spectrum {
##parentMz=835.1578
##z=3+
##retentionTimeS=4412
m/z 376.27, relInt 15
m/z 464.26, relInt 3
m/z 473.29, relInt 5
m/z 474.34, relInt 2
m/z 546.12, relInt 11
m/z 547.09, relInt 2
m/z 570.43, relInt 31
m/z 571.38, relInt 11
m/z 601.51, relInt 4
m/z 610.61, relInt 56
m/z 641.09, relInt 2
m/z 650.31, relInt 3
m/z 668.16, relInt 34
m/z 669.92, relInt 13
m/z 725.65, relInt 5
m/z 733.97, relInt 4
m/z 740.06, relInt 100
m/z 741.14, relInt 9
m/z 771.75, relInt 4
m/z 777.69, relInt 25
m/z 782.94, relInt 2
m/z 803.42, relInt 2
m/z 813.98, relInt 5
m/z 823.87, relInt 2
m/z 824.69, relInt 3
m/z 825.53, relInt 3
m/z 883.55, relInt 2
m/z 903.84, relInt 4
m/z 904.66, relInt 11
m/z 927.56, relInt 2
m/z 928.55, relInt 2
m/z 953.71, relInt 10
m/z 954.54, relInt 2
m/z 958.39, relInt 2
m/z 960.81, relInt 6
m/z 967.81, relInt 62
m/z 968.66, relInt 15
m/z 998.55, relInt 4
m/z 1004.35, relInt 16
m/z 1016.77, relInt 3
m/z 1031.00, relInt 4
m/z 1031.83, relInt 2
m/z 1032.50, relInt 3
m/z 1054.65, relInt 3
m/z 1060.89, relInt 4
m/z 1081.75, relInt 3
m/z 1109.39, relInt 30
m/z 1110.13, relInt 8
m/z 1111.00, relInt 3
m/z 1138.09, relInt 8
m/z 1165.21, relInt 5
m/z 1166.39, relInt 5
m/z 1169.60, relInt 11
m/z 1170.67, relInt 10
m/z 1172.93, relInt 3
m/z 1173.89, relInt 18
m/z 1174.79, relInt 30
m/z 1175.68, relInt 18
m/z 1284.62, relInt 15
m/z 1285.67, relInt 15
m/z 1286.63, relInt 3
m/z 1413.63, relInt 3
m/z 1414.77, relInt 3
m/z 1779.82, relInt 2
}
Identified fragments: 376.27 (y1+ +K[TMT6plex]), 473.29 (y2+ +P), 570.43 (y3+ +P), 927.56 (y4+ +K[TMT6plex]), 464.26 (y4++), 546.12 (y5++ +Y), 610.61 (y6++ +E), 668.16 (y7++ +D), 725.65 (y8++ +D), 960.81 (y10++ +IK[TMT6plex]), 1004.35 (y11++ +S), 669.92 (y11+++), 1060.89 (y12++ +L), 1109.39 (y13++ +P), 740.06 (y13+++), 777.69 (y14+++ +L), 1054.65 (b7+), 1169.60 (b8+ +D), 1284.62 (b9+ +D), 1413.63 (b10+ +E), 967.81 (b12++ +YK[TMT6plex]), 474.34 (y2+ isotope), 571.38 (y3+ isotope), 1170.67 (b8+ isotope), 1285.67 (b9+ isotope), 1414.77 (b10+ isotope)
Peptide: [Acetyl]-MLPLSIK[TMT6plex]DDEYK[TMT6plex]PPK[TMT6plex]
Confidence: confident
Competing matches: nothing close
PTMs: acetylation on the N-terminus, a TMT 6/10/11-plex tag on K7, a TMT 6/10/11-plex tag on K12 and a TMT 6/10/11-plex tag on K15
Formula: C107[13C]12H194N21[15N]3O31S
Precursor error: +5.6 ppm
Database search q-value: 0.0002
Taxon: Mus musculus
Neutral mass: 2502.452 Da

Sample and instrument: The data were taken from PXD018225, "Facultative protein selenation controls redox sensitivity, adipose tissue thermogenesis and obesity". Organism(s): Mus musculus. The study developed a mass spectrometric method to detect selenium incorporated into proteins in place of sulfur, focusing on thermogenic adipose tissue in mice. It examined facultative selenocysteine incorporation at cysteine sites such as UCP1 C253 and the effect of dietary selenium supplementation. Protease: trypsin. For these measurements the instrument was LTQ Orbitrap Velos and fragmentation was done by CID. Fragment tolerance: 0.5 m/z.